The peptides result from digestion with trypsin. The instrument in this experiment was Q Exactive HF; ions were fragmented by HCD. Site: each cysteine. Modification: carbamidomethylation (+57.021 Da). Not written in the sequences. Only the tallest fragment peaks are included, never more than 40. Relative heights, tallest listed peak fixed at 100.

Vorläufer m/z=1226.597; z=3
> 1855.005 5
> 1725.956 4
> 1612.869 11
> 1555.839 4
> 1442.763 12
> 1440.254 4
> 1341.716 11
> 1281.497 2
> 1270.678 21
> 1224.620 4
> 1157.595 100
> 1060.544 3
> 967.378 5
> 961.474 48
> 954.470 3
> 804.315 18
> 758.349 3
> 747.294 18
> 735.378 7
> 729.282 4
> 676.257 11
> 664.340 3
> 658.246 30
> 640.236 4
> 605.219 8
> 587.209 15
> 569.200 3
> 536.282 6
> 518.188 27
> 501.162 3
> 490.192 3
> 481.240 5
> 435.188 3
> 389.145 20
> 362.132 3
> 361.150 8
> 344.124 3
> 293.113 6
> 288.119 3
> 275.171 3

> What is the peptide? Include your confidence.
(-17.03)-QNYESAAGYGDAAWGSLVELGLTALPVPEAQGGFAGK [high]

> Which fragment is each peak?
275.171 = y3, 288.119 = internal-ESA, 293.113 = internal-YE, 361.150 = a3, 389.145 = b3, 481.240 = y10 2+, 490.192 = a4, 501.162 = b4-NH3, 518.188 = b4, 536.282 = y6, 587.209 = b5-H2O, 605.219 = b5, 658.246 = b6-H2O, 664.340 = y7, 676.257 = b6, 729.282 = b7-H2O, 735.378 = y8, 747.294 = b7, 804.315 = b8, 961.474 = y10, 967.378 = b9, 1060.544 = y11, 1157.595 = y12, 1270.678 = y13, 1281.497 = b13, 1341.716 = y14, 1442.763 = y15, 1555.839 = y16, 1612.869 = y17, 1725.956 = y18, 1855.005 = y19